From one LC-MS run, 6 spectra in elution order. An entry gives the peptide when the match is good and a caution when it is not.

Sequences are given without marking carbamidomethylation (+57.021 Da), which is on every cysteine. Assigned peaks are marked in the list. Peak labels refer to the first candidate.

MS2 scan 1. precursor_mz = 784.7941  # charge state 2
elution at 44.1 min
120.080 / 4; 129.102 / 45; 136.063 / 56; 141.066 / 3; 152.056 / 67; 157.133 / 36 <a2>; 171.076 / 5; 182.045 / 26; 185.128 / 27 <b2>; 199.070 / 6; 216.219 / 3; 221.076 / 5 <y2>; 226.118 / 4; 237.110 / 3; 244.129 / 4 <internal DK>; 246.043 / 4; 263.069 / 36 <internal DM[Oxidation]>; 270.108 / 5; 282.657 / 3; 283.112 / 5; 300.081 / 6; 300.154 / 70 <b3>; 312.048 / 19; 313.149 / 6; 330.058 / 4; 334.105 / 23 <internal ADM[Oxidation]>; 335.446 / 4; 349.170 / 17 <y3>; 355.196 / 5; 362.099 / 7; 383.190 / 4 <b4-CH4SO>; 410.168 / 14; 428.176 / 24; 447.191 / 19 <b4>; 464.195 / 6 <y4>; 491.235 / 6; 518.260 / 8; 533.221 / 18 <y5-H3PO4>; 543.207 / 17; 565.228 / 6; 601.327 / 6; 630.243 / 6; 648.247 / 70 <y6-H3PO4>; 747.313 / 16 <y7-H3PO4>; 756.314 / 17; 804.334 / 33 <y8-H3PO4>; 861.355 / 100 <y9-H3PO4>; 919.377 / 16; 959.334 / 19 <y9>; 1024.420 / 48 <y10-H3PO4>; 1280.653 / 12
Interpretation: LADM[Oxidation]YGGVDS[Phospho]DKDS - very high, 99%

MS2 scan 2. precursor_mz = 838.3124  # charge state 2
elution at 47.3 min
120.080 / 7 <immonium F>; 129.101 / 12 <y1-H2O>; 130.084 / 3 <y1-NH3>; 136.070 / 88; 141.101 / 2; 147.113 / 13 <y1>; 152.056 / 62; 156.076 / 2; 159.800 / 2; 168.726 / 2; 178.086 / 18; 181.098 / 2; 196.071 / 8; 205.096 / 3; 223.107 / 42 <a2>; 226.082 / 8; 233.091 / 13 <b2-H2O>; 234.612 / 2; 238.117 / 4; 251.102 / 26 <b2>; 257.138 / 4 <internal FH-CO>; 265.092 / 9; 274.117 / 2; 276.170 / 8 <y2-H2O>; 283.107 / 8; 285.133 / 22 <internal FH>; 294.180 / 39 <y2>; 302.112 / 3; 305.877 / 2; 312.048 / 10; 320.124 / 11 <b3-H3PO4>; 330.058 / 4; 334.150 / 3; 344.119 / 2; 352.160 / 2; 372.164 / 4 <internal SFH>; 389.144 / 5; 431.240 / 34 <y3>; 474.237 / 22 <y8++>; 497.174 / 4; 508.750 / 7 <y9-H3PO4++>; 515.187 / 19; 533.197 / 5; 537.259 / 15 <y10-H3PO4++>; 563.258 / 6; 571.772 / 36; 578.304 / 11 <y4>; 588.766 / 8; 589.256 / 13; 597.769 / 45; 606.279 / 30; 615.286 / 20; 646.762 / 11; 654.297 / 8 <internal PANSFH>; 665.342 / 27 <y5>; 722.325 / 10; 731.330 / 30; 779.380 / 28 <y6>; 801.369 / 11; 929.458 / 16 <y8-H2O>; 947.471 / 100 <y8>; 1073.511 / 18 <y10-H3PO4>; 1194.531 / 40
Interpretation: YSS[Phospho]SGS[Phospho]PANSFHFK - low, 60% or YS[Phospho]SSGS[Phospho]PANSFHFK - very low, 20% or YSSS[Phospho]GS[Phospho]PANSFHFK - very low, 15%

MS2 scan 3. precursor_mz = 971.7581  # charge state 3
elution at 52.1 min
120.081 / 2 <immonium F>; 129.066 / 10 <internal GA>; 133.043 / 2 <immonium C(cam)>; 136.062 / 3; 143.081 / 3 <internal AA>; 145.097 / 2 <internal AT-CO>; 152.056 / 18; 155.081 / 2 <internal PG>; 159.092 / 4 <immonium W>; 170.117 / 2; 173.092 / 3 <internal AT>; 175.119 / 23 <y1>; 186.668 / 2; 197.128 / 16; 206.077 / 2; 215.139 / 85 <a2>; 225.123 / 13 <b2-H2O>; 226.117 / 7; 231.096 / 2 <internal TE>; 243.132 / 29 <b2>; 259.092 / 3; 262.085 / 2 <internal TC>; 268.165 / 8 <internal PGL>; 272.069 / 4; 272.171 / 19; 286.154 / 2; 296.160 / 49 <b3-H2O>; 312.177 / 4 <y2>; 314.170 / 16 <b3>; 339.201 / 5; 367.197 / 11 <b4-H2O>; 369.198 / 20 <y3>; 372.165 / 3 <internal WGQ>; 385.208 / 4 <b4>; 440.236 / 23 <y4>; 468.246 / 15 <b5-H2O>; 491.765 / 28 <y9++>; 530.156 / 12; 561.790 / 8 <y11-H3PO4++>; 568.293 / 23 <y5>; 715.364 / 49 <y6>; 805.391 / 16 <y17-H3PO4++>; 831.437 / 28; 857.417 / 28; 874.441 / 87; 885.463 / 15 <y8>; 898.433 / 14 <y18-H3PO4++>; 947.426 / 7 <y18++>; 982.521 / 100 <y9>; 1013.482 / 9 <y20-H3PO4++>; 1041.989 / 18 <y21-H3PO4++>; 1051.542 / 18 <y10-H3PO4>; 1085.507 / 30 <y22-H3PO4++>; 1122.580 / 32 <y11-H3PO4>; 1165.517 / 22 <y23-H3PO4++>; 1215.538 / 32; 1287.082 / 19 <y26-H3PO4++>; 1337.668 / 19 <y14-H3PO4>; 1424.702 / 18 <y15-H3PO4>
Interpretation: EIAATCSGTEWGQSSGAAS[Phospho]PGLFQAGHR - very high, 99%

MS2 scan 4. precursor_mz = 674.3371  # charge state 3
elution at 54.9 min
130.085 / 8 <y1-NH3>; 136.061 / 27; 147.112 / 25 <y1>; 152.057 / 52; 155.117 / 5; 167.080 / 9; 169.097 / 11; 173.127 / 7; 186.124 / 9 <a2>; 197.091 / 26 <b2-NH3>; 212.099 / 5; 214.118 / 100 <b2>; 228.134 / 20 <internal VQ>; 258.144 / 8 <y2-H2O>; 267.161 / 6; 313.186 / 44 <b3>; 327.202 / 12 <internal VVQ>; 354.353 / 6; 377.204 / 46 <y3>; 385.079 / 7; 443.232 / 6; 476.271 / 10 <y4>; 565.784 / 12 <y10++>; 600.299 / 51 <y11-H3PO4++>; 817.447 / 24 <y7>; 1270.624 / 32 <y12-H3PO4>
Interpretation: VNVVQLAS[Phospho]PSENNLVTEK - high, 95%

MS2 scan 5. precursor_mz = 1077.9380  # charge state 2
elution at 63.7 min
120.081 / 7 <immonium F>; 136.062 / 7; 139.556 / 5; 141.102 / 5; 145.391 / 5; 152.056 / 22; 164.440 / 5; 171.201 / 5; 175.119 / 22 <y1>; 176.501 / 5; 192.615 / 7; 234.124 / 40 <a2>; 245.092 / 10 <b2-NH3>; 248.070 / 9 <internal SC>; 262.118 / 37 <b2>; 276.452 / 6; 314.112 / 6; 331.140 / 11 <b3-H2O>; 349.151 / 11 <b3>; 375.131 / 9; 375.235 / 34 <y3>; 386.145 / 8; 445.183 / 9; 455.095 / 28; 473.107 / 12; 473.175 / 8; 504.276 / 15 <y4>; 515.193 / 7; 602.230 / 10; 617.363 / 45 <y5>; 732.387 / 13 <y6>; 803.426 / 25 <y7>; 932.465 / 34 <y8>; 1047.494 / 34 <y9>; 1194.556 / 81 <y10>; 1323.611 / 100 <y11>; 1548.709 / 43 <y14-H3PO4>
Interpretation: NFSCGS[Phospho]VEFDEADLESLR - very high, 98%

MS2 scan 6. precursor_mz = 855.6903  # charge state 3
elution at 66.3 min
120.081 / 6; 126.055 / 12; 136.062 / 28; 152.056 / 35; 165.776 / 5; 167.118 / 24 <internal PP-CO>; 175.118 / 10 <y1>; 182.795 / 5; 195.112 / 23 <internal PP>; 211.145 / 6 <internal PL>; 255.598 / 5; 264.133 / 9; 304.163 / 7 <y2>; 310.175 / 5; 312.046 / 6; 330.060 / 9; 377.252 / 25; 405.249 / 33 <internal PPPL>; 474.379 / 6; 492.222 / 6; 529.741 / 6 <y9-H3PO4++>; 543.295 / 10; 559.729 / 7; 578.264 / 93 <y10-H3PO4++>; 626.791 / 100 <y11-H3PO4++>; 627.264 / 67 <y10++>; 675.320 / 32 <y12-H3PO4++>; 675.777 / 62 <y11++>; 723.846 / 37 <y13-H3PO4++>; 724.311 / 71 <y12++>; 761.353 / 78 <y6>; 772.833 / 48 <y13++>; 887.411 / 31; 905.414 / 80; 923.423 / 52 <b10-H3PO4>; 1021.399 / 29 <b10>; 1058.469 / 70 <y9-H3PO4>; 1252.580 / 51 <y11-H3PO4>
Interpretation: GSSMS[Phospho]SPPPLPPPPPMS[Phospho]PSWSER - very low, 35% or GSS[Phospho]MSSPPPLPPPPPMS[Phospho]PSWSER - very low, 25% or GS[Phospho]SMSSPPPLPPPPPMS[Phospho]PSWSER - very low, 20% or GSSMSS[Phospho]PPPLPPPPPMS[Phospho]PSWSER - very low, 10%

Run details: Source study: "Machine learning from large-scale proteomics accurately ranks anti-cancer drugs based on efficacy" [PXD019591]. Organism(s): Homo sapiens. Urea lysis, trypsin digestion, Oasis HLB desalting, TiO2 phosphopeptide enrichment; LC-MS/MS on Dionex UltiMate 3000 with Q Exactive Plus, 60 min gradient, data-dependent HCD acquisition. Sample details: material: cancer cell line. Proteins were cut into peptides with trypsin. Analysis was carried out on Q Exactive Plus.